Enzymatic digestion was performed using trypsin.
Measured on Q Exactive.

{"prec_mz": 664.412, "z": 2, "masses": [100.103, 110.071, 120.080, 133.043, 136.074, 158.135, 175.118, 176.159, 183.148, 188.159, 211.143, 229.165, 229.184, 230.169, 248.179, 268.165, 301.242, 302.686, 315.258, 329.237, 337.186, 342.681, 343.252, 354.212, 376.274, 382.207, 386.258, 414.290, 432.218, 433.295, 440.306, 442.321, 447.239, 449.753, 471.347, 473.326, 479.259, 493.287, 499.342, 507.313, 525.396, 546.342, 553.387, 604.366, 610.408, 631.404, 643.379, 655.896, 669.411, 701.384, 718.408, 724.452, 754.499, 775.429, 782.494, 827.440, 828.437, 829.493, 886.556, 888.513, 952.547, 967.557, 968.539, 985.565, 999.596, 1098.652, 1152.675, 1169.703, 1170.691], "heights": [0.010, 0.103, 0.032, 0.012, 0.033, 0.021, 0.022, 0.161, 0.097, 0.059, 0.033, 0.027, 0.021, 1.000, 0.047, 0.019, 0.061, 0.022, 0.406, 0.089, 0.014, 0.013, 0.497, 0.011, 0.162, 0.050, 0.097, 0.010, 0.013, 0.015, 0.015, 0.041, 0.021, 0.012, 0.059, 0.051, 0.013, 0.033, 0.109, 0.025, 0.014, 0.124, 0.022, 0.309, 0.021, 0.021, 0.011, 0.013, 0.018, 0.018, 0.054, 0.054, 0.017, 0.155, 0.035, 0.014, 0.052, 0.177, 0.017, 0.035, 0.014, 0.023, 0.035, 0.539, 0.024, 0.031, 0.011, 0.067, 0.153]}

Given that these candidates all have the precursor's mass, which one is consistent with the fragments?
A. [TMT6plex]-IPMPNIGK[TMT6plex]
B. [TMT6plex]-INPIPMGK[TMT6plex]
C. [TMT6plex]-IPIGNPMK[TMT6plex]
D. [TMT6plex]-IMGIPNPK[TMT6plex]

C, namely [TMT6plex]-IPIGNPMK[TMT6plex].

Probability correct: 99%
Matched peaks: {"y1": 376.27, "y2": 507.31, "y3": 604.37, "y4": 718.41, "y5": 775.43, "y6": 888.51, "y7": 985.57, "y7++": 493.29, "b1": 343.25, "b2": 440.31, "b3": 553.39, "b4": 610.41, "b5": 724.45, "b7": 952.55, "y4-NH3": 701.38, "y7-NH3": 968.54, "a1": 315.26, "a3": 525.40, "parent-NH3++": 655.90, "internal PI-CO": 183.15, "internal PI": 211.14, "internal PIG": 268.17, "internal PIGN": 382.21, "internal PIGNP": 479.26, "whole tag": 230.17}